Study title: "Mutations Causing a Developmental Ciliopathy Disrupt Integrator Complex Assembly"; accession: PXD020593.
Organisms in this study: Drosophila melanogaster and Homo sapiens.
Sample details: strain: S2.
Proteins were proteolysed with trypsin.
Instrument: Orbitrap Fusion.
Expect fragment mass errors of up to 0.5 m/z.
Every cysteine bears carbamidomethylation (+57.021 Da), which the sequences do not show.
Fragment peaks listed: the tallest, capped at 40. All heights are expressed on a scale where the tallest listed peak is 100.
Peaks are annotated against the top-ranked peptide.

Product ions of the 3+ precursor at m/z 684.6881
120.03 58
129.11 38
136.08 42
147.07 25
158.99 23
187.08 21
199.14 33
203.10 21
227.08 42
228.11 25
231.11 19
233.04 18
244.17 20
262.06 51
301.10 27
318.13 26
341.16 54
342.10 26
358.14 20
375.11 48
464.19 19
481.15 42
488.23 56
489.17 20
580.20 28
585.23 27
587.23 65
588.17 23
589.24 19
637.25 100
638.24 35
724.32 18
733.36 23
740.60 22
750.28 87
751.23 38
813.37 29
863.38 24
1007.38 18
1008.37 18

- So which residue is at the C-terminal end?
  K = lysine.

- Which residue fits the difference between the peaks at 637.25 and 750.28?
  That is a gap of 113.03, so it matches leucine or isoleucine (L/I) (residue mass 113.08).

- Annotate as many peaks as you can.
  y_6 (637.25), y_7 (750.28), b_5 (587.23), b_4 (488.23), b_2 (262.06), b_3 (375.11), imm(Y) (136.08), y_4 (481.15), y_7 13C (751.23), y_1-H2O (129.11), y_6 13C (638.24), b_7 (813.37), y_5 (580.20), y_3-NH3 (301.10), y_3 (318.13), y_1 (147.07), y_8 (863.38), b_5 13C (588.17), y_14++ or y_7-NH3 (733.36), y_2-NH3 (187.08), b_3-NH3 (358.14), b_4 13C (489.17), y_4-NH3 (464.19), y_10 (1007.38), y_14-H2O++ (724.32)

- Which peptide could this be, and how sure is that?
  * NM[Oxidation]IIVPEMTGSIIGVYNGK - very strong, 99%

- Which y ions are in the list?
  y1, y3, y4, y5, y6, y7, y8 and y10.

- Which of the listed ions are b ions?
  b2, b3, b4, b5 and b7.

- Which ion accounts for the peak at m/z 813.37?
  m/z 813.37 is labelled b_7, which refers to the first 7 residues (NMIIVPE), charge 1+.

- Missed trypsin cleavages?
  The peptide contains none.